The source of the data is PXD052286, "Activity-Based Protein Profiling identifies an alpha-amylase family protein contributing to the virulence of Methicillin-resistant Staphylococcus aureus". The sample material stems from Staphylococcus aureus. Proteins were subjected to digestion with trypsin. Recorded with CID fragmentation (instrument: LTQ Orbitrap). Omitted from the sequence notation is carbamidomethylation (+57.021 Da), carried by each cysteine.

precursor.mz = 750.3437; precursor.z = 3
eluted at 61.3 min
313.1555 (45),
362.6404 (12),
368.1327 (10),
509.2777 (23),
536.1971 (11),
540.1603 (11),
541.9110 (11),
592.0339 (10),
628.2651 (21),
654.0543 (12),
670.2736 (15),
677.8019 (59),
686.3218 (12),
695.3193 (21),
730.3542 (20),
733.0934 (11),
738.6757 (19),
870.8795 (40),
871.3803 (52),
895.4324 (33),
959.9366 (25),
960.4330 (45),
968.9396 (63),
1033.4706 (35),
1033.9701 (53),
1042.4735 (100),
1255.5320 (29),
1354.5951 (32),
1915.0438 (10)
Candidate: FYTEEGNWDLVGNNTPVFF
Conf.: 90%
Calculated mass: 2248.0113 Da | Matched intensity: 21% | Cleavages seen: 5 of 18
Peaks accounted for: y_2 = 313.1555, y_4 = 509.2777, y_8 = 895.4324, b_5 = 670.2736, b_10 = 1255.5320, b_11 = 1354.5951